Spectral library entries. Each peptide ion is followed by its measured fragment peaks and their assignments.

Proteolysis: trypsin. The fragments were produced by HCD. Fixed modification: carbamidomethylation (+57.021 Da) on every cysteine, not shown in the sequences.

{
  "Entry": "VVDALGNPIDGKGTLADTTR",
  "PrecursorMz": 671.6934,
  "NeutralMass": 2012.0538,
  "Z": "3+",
  "peaks": [[127.182, 1.7], [127.194, 3.2], [129.102, 10.2], [136.076, 2.7], [147.112, 1.8], [157.134, 1.7, "internal-AL-CO"], [159.077, 3.6, "internal-GT"], [171.149, 100.0, "a2"], [175.119, 2.9, "y1"], [183.149, 8.8, "internal-PI-CO"], [185.128, 3.3, "internal-AL"], [187.071, 6.9, "internal-DA"], [187.107, 1.7, "internal-VD-CO"], [199.144, 43.1, "b2"], [211.143, 2.5, "internal-PI"], [213.160, 2.5], [215.103, 2.5, "internal-VD"], [239.066, 2.4], [241.128, 1.9], [267.116, 1.9], [269.125, 2.3, "internal-GNP"], [285.156, 2.7, "internal-LGN"], [286.139, 10.9, "internal-VDA"], [300.156, 12.0, "internal-DAL"], [301.154, 2.0], [303.415, 30.0], [314.171, 25.4, "b3"], [325.188, 2.4, "internal-NPI"], [326.170, 12.8, "internal-PID"], [326.244, 2.4], [354.211, 3.0], [357.173, 5.4, "internal-DALG"], [357.216, 2.0], [371.227, 2.6], [377.215, 16.4, "y3"], [385.206, 12.6, "b4"], [399.224, 13.7, "internal-VDAL"], [443.228, 1.8], [471.219, 7.3], [492.241, 6.0, "y4"], [497.236, 2.0], [510.279, 3.1, "y10++"], [511.286, 7.9, "internal-PIDGK"], [563.280, 7.9, "y5"], [567.790, 8.8, "y11++"], [568.284, 1.8], [570.325, 1.8], [663.856, 8.3, "y13-H2O++"], [664.347, 2.5, "y13-NH3++"], [676.364, 3.0, "y6"], [721.375, 2.8, "y14-NH3++"], [729.885, 9.8, "y14++"], [749.881, 2.2, "y15-NH3++"], [758.390, 57.8, "y15++"], [777.409, 7.0, "y7"], [814.933, 31.8, "y16++"], [834.430, 40.6, "y8"], [850.455, 21.6, "y17++"], [860.401, 1.9], [870.442, 1.9], [898.962, 3.2, "y18-H2O++"], [899.464, 10.5], [899.949, 3.2], [901.525, 2.3], [903.490, 2.8], [907.966, 70.7, "y18++"], [935.474, 2.5], [957.493, 7.4, "y19++"], [962.519, 7.8, "y9"], [1019.549, 31.7, "y10"], [1020.539, 11.0], [1029.589, 3.3], [1116.569, 2.5, "y11-H2O"], [1134.574, 27.6, "y11"], [1247.655, 5.8, "y12"], [1344.709, 28.2, "y13"], [1438.712, 2.1], [1458.749, 2.0, "y14"], [1515.772, 2.6, "y15"]]
}
Estimated probability: 0.99

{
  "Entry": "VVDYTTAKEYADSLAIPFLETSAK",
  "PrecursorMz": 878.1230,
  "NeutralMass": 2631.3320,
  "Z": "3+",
  "peaks": [[120.081, 4.6, "imm(F)"], [129.102, 7.3, "y1-H2O"], [136.076, 12.5, "imm(Y)"], [147.113, 3.4, "y1"], [157.134, 1.4], [171.149, 13.9, "a2"], [173.128, 1.3], [175.086, 3.9], [183.112, 2.8], [199.144, 8.9, "b2"], [201.123, 8.8, "y2-NH3"], [211.108, 2.8], [211.143, 2.1, "internal-IP"], [217.133, 4.6, "internal-PF-CO"], [245.128, 5.0, "internal-PF"], [251.102, 1.2, "internal-DY-CO"], [279.097, 1.1, "internal-DY"], [314.170, 7.6, "b3"], [316.149, 1.3, "internal-DSL"], [326.134, 1.4], [350.133, 1.3, "internal-YAD"], [358.211, 3.2, "internal-IPF"], [387.187, 1.1, "internal-ADSL"], [394.123, 4.8], [406.229, 7.0, "y4"], [446.742, 17.8, "y8++"], [449.237, 2.3], [461.205, 1.2], [487.255, 4.1, "internal-PFLE"], [503.283, 1.3, "y9++"], [535.272, 5.6, "y5"], [558.300, 6.6], [570.294, 1.1], [578.282, 2.6, "b5"], [588.299, 2.5, "internal-PFLET"], [614.860, 2.8], [635.270, 1.1], [648.359, 8.3, "y6"], [657.323, 2.2], [661.308, 1.1, "b6-H2O"], [664.307, 1.3], [670.412, 2.2], [675.333, 1.1, "internal-PFLETS"], [678.819, 3.0, "b12++"], [679.323, 3.8, "b6"], [704.329, 1.9], [713.328, 8.7, "b13-H2O++"], [722.333, 7.7, "b13++"], [728.359, 3.1], [732.348, 2.3, "b7-H2O"], [738.423, 2.4], [746.372, 2.3], [747.356, 2.3], [750.352, 3.0], [755.873, 1.3], [757.409, 1.2], [758.066, 1.2], [764.397, 1.3], [764.884, 1.2], [769.877, 1.2, "b14-H2O++"], [779.365, 2.7], [795.428, 5.9, "y7"], [796.414, 2.8], [844.479, 2.7], [844.984, 3.2], [860.416, 2.5], [866.402, 1.4], [874.468, 4.5, "y8-H2O"], [880.408, 2.0], [892.476, 100.0, "y8"], [929.520, 2.8], [949.450, 3.4], [967.437, 1.2], [986.546, 1.1], [987.550, 2.3, "y9-H2O"], [1005.560, 16.1, "y9"], [1007.513, 3.3, "b9"], [1008.511, 6.9], [1043.555, 1.1], [1044.069, 2.8], [1076.594, 19.4, "y10"], [1078.570, 3.1, "y20++"], [1121.596, 3.1], [1151.555, 1.3], [1158.488, 2.2], [1170.565, 3.8, "b10"], [1189.660, 2.9], [1202.628, 1.3], [1227.707, 3.1], [1228.746, 4.9], [1229.709, 2.6], [1241.592, 2.2, "b11"], [1245.535, 2.9], [1249.663, 4.3], [1250.648, 2.3], [1299.733, 2.5], [1356.635, 2.6, "b12"], [1425.654, 5.6, "b13-H2O"], [1443.665, 4.5, "b13"], [1627.763, 3.2, "b15"]]
}
Estimated probability: 0.90

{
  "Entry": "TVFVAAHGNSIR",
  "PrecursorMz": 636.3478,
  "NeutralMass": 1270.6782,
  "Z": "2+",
  "peaks": [[120.073, 1.5], [120.081, 30.1, "imm(F)"], [126.921, 1.7], [126.931, 2.5], [129.102, 30.1], [130.086, 5.0], [136.062, 2.2], [136.075, 13.2], [141.065, 1.7], [143.118, 2.1, "internal-VA-CO"], [147.112, 14.5], [158.091, 2.2, "y1-NH3"], [166.086, 2.0], [171.112, 2.2, "internal-VA"], [173.128, 69.3, "a2"], [175.119, 17.5, "y1"], [177.101, 2.5], [182.080, 1.5], [185.165, 2.9], [187.070, 6.2], [187.143, 2.2], [197.127, 7.2], [201.123, 59.8, "b2"], [205.096, 6.3], [213.160, 1.8], [215.139, 11.9], [219.149, 16.7, "internal-VF-CO"], [229.118, 2.2], [233.164, 4.7], [240.133, 6.1], [241.081, 2.5], [242.185, 2.4], [243.132, 2.0], [247.144, 15.0, "internal-VF"], [258.144, 7.7], [260.196, 29.7], [261.159, 8.8], [276.154, 6.7], [288.203, 1.6, "y2"], [290.148, 1.7], [299.137, 1.8], [303.170, 7.3], [318.182, 9.2, "internal-FVA"], [330.178, 1.6, "b3-H2O"], [342.182, 13.6, "y6++"], [343.159, 2.1], [346.211, 1.5, "internal-VFV"], [348.192, 44.9, "b3"], [360.229, 1.6], [361.232, 4.1], [374.206, 2.0], [375.225, 9.2], [377.145, 15.0], [377.700, 10.4, "y7++"], [385.253, 1.7], [389.219, 2.0, "internal-FVAA"], [401.216, 1.7], [413.219, 21.0, "y8++"], [429.248, 1.9, "b4-H2O"], [432.249, 8.1], [444.222, 2.1], [445.206, 2.1], [447.261, 9.4, "b4"], [462.232, 13.6], [462.754, 23.2, "y9++"], [472.254, 2.8, "y4-NH3"], [489.273, 2.7, "y4"], [490.215, 9.2], [500.283, 6.2, "b5-H2O"], [518.291, 2.6, "b5"], [526.273, 2.0], [527.769, 1.6, "y10-NH3++"], [536.288, 54.1, "y10++"], [546.209, 1.9], [546.298, 36.1, "y5"], [571.319, 5.4, "b6-H2O"], [579.318, 1.5], [585.812, 2.2], [588.341, 2.2], [589.337, 1.7, "b6"], [601.293, 5.3], [618.318, 6.0], [627.335, 5.7, "p-H2O++"], [627.832, 6.1, "p-NH3++"], [675.378, 2.8], [683.358, 52.3, "y6"], [698.393, 1.5], [737.370, 1.8, "y7-NH3"], [747.355, 1.6], [754.395, 59.0, "y7"], [808.405, 2.5, "y8-NH3"], [825.432, 100.0, "y8"], [847.403, 4.1], [849.363, 1.5], [911.391, 1.6], [924.502, 39.6, "y9"], [994.428, 1.8], [995.453, 1.6], [1054.531, 2.1], [1071.569, 60.7, "y10"]]
}
Estimated probability: 0.99

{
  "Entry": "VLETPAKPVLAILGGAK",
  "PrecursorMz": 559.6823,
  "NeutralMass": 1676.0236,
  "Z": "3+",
  "peaks": [[120.081, 15.4], [126.953, 5.0], [129.092, 2.6], [129.102, 64.0, "y1-H2O"], [130.086, 2.4, "y1-NH3"], [136.075, 6.5], [141.102, 3.0, "internal-PA-CO"], [147.112, 7.0, "y1"], [157.133, 3.1], [169.096, 10.1, "internal-PA"], [169.133, 5.6, "internal-PV-CO"], [171.112, 3.0, "internal-LG"], [185.092, 2.9], [185.164, 96.9, "a2"], [197.128, 3.3, "internal-PV"], [199.107, 2.5, "internal-TP"], [199.181, 2.7, "internal-IL-CO"], [200.139, 11.0, "y2-H2O"], [203.102, 1.8, "internal-ET-CO"], [213.086, 3.7, "internal-ET-H2O"], [213.159, 47.3, "b2"], [213.182, 1.8], [215.138, 3.7, "internal-LE-CO"], [218.149, 1.9, "y2"], [227.174, 1.8, "internal-IL"], [231.097, 5.9, "internal-ET"], [243.133, 10.8, "internal-LE"], [270.144, 2.6, "internal-TPA"], [275.170, 2.5, "y3"], [297.191, 40.2, "internal-PAK"], [301.187, 3.1], [310.138, 2.3], [332.192, 17.2, "y4"], [342.200, 6.4, "b3"], [344.184, 2.0], [381.249, 5.9, "internal-PVLA"], [398.235, 6.8], [443.247, 2.7, "b4"], [445.278, 20.1, "y5"], [469.807, 6.1, "y10++"], [493.311, 2.5, "internal-PAKPV"], [494.332, 3.1, "internal-PVLAI"], [533.851, 12.3, "y11++"], [583.781, 2.0], [594.370, 2.0], [606.395, 2.5, "internal-PAKPVL"], [607.413, 2.3, "internal-PVLAIL"], [617.896, 38.6, "y13++"], [629.396, 21.8, "y7"], [668.423, 18.6, "y14++"], [677.431, 3.0], [714.928, 5.8], [715.432, 6.7], [723.935, 15.5, "y15-H2O++"], [732.943, 21.3, "y15++"], [742.476, 10.1, "y8"], [789.488, 13.9, "y16++"], [841.545, 3.6, "y9"], [935.552, 2.5, "b9"], [938.602, 100.0, "y10"], [940.594, 6.7], [1066.700, 3.1, "y11"], [1067.681, 2.5], [1234.782, 5.5, "y13"]]
}
Estimated probability: 0.99

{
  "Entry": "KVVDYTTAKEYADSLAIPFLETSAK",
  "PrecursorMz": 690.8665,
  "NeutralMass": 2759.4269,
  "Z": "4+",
  "peaks": [[120.081, 25.5, "imm(F)"], [126.936, 3.3], [129.102, 25.0, "y1-H2O"], [130.086, 2.9, "y1-NH3"], [136.076, 17.8, "imm(Y)"], [147.113, 7.1, "y1"], [173.128, 3.3], [175.119, 3.0], [185.092, 7.5], [185.165, 23.5], [199.180, 22.6], [201.123, 10.8, "y2-NH3"], [213.086, 6.9], [213.159, 17.4], [217.133, 10.4], [227.103, 2.5], [227.175, 10.4], [229.118, 8.3], [234.122, 3.4], [242.149, 5.6], [244.091, 2.4], [245.129, 11.2], [327.239, 2.6, "b3"], [328.186, 47.3], [341.218, 3.3], [342.202, 11.8], [344.194, 2.6], [358.209, 2.4, "internal-IPF"], [362.203, 5.7], [406.228, 2.6, "y4"], [413.275, 9.6], [441.270, 28.3], [442.267, 6.0, "b4"], [446.741, 30.7, "y8++"], [455.284, 7.0], [458.233, 3.4], [487.253, 2.5, "internal-PFLE"], [509.333, 2.4], [526.356, 3.1], [535.276, 3.1, "y5"], [538.292, 2.5], [554.356, 7.1], [569.331, 2.9], [600.346, 100.0], [605.330, 6.1, "b5"], [609.301, 9.5, "y22++++"], [628.818, 2.5], [629.324, 3.1], [648.353, 11.2, "y6"], [651.366, 6.8], [668.394, 10.1], [713.431, 22.0], [720.074, 9.6], [720.409, 14.2], [742.865, 6.4, "b13++"], [757.863, 5.9], [758.361, 11.0], [761.421, 8.8], [768.395, 2.7], [769.433, 2.9], [777.381, 9.7, "b14-H2O++"], [781.488, 10.0], [786.380, 9.2, "b14++"], [786.891, 10.4], [793.403, 2.8], [795.426, 9.8, "y7"], [801.929, 5.3], [802.432, 8.1], [806.452, 3.0], [807.418, 8.8, "b7"], [807.894, 8.9], [810.437, 5.4], [827.474, 72.1], [828.918, 2.5], [842.919, 7.7, "b15++"], [843.958, 2.7], [849.413, 2.5], [857.922, 5.3], [858.427, 21.4], [858.947, 9.2], [860.429, 2.6], [864.430, 3.1], [878.451, 14.3, "b8"], [878.935, 7.3], [892.476, 58.5, "y8"], [904.439, 2.4], [904.930, 4.8], [908.005, 6.0], [913.450, 12.0], [913.937, 18.4], [915.518, 2.5], [921.541, 2.9], [922.445, 13.9], [940.558, 39.8], [957.540, 6.7], [978.991, 6.4], [1029.054, 2.8], [1053.648, 9.9], [1080.098, 2.6], [1168.667, 31.7]]
}
Estimated probability: 0.99